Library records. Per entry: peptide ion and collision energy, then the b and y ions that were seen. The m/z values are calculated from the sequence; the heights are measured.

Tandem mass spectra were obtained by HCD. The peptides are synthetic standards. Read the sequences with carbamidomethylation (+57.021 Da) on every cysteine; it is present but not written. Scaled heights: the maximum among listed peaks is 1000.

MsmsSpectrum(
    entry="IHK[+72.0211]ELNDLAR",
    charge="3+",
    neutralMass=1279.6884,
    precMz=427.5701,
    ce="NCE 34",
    peaks=[(922.463,31,"b7"),(830.437,12,"y7"),(807.436,16,"b6"),(701.394,31,"y6"),(693.393,132,"b5"),(588.310,462,"y5"),(580.309,658,"b4"),(474.267,661,"y4"),(461.735,12,"b7^2"),(451.266,754,"b3"),(404.222,26,"b6^2"),(359.240,754,"y3"),(290.658,90,"b4^2"),(251.150,649,"b2"),(246.156,1000,"y2"),(226.137,12,"b3^2"),(180.124,14,"y3^2"),(175.119,641,"y1")]
)

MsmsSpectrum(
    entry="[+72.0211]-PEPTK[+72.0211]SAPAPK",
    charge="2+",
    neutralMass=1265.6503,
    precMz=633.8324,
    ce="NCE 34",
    peaks=[(1097.584,137,"y10"),(968.541,896,"y9"),(871.488,312,"y8"),(770.441,289,"y7"),(570.325,422,"y6"),(549.295,12,"y10^2"),(484.774,1000,"y9^2"),(483.293,156,"y5"),(436.248,85,"y8^2"),(412.255,514,"y4"),(396.177,11,"b3"),(385.724,19,"y7^2"),(315.203,60,"y3"),(299.124,101,"b2"),(244.166,674,"y2"),(242.150,15,"y5^2"),(170.081,830,"b1"),(147.113,114,"y1")]
)

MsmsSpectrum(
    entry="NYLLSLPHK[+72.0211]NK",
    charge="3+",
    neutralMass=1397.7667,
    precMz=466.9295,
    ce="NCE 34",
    peaks=[(1008.584,46,"y8"),(895.500,361,"y7"),(808.468,81,"y6"),(695.383,1000,"y5"),(598.331,178,"y4"),(504.795,108,"y8^2"),(461.272,331,"y3"),(448.253,106,"y7^2"),(404.737,63,"y6^2"),(391.198,103,"b3"),(348.195,499,"y5^2"),(299.669,141,"y4^2"),(278.114,119,"b2"),(261.156,59,"y2"),(147.113,101,"y1")]
)

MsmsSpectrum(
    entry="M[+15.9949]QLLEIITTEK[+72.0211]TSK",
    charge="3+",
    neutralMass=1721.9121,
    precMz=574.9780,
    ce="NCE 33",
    peaks=[(979.531,149,"y8"),(866.447,1000,"y7"),(857.480,31,"b7"),(765.399,457,"y6"),(745.395,101,"b12^2"),(744.396,351,"b6"),(664.351,248,"y5"),(631.312,570,"b5"),(535.309,246,"y4"),(502.269,200,"b4"),(490.269,39,"y8^2"),(433.727,30,"y7^2"),(389.185,462,"b3"),(383.203,38,"y6^2"),(335.193,176,"y3"),(276.101,260,"b2"),(234.145,87,"y2"),(147.113,211,"y1")]
)

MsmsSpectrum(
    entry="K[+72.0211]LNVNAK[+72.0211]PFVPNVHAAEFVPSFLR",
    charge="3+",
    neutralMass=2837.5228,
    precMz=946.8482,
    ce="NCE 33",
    peaks=[(1927.022,204,"y17"),(1829.970,33,"y16"),(1682.901,52,"y15"),(1583.833,1000,"y14"),(1486.780,70,"y13"),(1372.737,67,"y12"),(1273.669,418,"y11"),(1136.610,490,"y10"),(1099.591,26,"y19^2"),(1065.573,415,"y9"),(1064.073,80,"y18^2"),(994.536,182,"y8"),(964.015,474,"y17^2"),(912.515,89,"b7"),(865.493,181,"y7"),(841.954,128,"y15^2"),(792.420,700,"y14^2"),(743.894,36,"y13^2"),(718.425,86,"y6"),(712.399,133,"b6"),(686.872,37,"y12^2"),(641.362,58,"b5"),(637.338,132,"y11^2"),(619.356,383,"y5"),(527.319,188,"b4"),(435.271,20,"y3"),(428.250,533,"b3"),(314.207,383,"b2"),(288.203,57,"y2"),(218.139,17,"y3^2"),(175.119,221,"y1")]
)

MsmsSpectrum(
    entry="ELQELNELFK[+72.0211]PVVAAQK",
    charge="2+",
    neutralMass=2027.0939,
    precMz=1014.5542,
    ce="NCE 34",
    peaks=[(1657.916,30,"y14"),(1528.873,62,"y13"),(1415.789,229,"y12"),(1301.746,167,"y11"),(1172.704,248,"y10"),(1059.620,298,"y9"),(912.551,312,"y8"),(856.405,87,"b7"),(727.362,31,"b6"),(712.435,1000,"y7"),(613.319,30,"b5"),(516.314,235,"y5"),(500.235,169,"b4"),(417.246,434,"y4"),(371.193,290,"b3"),(346.208,183,"y3"),(275.171,93,"y2"),(243.134,129,"b2"),(147.113,104,"y1")]
)